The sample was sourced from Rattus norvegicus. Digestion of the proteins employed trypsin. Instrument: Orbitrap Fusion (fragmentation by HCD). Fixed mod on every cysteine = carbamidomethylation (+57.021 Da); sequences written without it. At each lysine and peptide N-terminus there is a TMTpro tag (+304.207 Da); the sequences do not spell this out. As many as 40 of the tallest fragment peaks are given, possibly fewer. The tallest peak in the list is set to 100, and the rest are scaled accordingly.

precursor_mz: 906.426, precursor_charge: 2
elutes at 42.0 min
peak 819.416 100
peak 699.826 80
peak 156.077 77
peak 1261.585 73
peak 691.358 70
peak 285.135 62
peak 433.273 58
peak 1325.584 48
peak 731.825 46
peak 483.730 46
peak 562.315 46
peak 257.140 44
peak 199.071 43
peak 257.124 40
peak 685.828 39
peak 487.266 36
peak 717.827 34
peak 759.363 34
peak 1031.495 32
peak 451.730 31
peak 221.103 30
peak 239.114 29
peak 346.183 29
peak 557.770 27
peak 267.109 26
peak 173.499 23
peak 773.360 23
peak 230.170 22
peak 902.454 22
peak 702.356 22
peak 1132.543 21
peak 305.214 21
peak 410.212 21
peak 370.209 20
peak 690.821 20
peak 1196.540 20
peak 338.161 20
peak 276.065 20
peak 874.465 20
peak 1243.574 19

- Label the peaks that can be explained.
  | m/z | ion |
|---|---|
| 487.266 | y4 |
| 433.273 | b1 |
| 562.315 | b2 |
| 691.358 | b3 |
| 819.416 | b4 |
| 1196.540 | b7 |
| 1325.584 | b8 |
| 731.825 | b9++ |
| 902.454 | b5-CH4SO |
| 1031.495 | b6-CH4SO |
| 1132.543 | b7-CH4SO |
| 1261.585 | b8-CH4SO |
| 305.214 | intact tag |

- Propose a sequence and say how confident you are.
  QEEQM[+15.9949]ETEHFAL (prob. 99%)

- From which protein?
  PC4 and SFRS1-interacting protein (Psip1, A0A0G2JTA2), residues 316 to 327.

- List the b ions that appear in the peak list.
  b1, b2, b3, b4, b7, b8 and b9.

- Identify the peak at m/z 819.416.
  The peak at m/z 819.416 belongs to b4, i.e. the first 4 residues (QEEQ), charge 1+.

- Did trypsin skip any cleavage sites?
  None.